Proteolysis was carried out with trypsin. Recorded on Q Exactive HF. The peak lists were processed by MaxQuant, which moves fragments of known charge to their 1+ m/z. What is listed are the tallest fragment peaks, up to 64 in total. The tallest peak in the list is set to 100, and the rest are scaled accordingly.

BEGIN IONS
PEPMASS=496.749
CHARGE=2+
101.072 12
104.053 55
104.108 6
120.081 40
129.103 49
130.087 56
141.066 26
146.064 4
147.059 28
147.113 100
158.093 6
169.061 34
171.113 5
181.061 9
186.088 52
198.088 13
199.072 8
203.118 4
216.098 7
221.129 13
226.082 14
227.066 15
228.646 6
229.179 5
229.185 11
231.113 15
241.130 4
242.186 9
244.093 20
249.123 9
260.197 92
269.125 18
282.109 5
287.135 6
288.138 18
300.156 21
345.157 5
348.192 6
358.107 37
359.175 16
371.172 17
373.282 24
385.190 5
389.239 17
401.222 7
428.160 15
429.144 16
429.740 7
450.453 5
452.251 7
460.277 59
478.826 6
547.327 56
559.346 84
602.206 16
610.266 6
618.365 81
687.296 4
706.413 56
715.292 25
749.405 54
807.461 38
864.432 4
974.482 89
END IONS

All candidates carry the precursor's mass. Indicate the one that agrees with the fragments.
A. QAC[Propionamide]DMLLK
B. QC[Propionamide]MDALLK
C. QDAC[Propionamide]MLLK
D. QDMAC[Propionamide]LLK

D, QDMAC[Propionamide]LLK.

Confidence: 90%
Annotated peaks: y1 (147.113); y2 (260.197); y5 (618.365); y4 (547.327); y1-17 (130.087); immonium M (104.053); y6 (749.405); y1-18 (129.103); b3-17 (358.107); b6-18 (715.292); y3 (373.282); b2 (244.093); internal C[Propionamide]L (288.138); b5-18 (602.206); b4-17 (429.144); internal AC[Propionamide]L (359.175); b2-17 (227.066); b4-18 (428.160); b2-18 (226.082); a1 (101.072); y2-18 (242.186); a2 (216.098); internal C[Propionamide]LL (401.222); y7 (864.432)